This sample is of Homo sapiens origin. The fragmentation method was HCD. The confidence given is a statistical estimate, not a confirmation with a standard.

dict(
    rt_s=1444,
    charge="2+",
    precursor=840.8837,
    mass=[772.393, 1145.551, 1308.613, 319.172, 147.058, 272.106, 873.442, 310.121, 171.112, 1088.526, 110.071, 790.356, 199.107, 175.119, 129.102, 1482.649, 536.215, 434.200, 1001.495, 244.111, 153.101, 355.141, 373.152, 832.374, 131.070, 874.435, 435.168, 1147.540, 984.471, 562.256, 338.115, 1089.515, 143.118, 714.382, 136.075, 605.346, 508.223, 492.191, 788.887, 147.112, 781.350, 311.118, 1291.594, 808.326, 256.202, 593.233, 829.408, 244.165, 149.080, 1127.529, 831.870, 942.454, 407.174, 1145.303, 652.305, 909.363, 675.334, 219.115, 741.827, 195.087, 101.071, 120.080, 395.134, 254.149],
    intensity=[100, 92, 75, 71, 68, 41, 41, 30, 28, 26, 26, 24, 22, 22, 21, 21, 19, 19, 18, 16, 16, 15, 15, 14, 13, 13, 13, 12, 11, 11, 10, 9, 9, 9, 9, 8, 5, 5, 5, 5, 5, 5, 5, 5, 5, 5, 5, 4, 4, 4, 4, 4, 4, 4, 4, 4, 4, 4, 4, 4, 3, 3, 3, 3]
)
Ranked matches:
1) [+43.0058]-TPMYGSQTPLQDGSR: firm
PTMs: carbamylation on the N-terminus | Molecular formula: C69H109N21O26S | Calculated monoisotopic mass: 1679.7573 Da | Matched intensity: 60% | Order taken from the database: T1-M3, G13-S14
Interpreted peaks: 101.071 (immonium Q) | 136.075 (immonium Y) | 171.112 (internal-TP-CO) | 175.119 (y(1)) | 199.107 (internal-TP) | 319.172 (y(3)) | 355.141 (b(3)-H2O) | 373.152 (b(3)) | 434.200 (y(4)) | 508.223 (a(4)) | 536.215 (b(4)) | 562.256 (y(5)) | 593.233 (b(5)) | 675.334 (y(6)) | 772.393 (y(7)) | 808.326 (b(7)) | 831.870 (precursor-H2O^2) | 832.374 (precursor-NH3^2) | 873.442 (y(8)) | 909.363 (b(8)) | 984.471 (y(9)-NH3) | 1001.495 (y(9)) | 1088.526 (y(10)) | 1127.529 (y(11)-H2O) | 1145.551 (y(11)) | 1291.594 (y(12)-NH3) | 1308.613 (y(12))